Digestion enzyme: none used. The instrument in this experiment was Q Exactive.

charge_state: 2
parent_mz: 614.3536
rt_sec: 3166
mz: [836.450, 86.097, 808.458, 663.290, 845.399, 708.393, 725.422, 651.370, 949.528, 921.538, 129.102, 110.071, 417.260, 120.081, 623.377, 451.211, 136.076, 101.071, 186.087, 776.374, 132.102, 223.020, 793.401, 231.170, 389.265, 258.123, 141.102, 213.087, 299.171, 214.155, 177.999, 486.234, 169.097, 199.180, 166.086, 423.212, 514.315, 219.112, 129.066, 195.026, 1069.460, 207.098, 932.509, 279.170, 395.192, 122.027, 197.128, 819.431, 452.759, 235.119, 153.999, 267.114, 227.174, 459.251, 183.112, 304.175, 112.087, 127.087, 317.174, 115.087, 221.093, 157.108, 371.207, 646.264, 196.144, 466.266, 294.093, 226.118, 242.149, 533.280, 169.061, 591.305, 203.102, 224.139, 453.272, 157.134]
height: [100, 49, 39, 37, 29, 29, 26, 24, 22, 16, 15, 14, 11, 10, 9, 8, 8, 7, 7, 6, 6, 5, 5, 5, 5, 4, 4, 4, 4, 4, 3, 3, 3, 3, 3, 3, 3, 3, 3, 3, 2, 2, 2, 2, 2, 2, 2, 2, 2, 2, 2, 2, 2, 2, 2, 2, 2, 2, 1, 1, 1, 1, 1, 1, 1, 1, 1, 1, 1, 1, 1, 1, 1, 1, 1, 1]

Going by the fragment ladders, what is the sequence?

A precursor at m/z 614.3536 with charge 2+ means a neutral mass of 1226.693 Da.

From the N-terminus, the b series, with one proton (1.007) as its origin:
b2 304.175: +303.168 = tentatively F + R, order unknown
b3 417.260: +113.085 = L/I
b4 514.315: +97.055 = P
b5 651.370: +137.055 = H
b6 708.393: +57.023 = G
b7 836.450: +128.057 = Q
b8 949.528: +113.078 = L/I
Last b ion to MH+ minus water: 260.16 = tentatively F + L/I, order unknown

That gives {303.168}LPHGQL{260.16}; these steps do not settle the rest. Any L could be I.

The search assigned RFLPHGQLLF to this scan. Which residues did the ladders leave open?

303.168 = RF (calculated 303.170)
260.16 = LF (calculated 260.152)
The whole peptide comes to 1226.692 Da, against 1226.693 measured.

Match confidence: 99%
Annotated peaks: y1 = 166.09, y2 = 279.17, b2 = 304.18, b3 = 417.26, b4 = 514.32, b5 = 651.37, b6 = 708.39, b7 = 836.45, b8 = 949.53, b7-NH3 = 819.43, b8-NH3 = 932.51, b8-H2O++ = 466.27, a3 = 389.27, a5 = 623.38, a7 = 808.46, a8 = 921.54, internal GQ = 186.09, internal LL-CO = 199.18, internal QL-CO = 214.16, internal LL = 227.17, internal PH = 235.12, internal QL = 242.15, internal GQL = 299.17, internal PHGQL = 533.28, imm. L/I = 86.10, imm. Q = 101.07, imm. H = 110.07, imm. R-NH3 = 112.09, imm. F = 120.08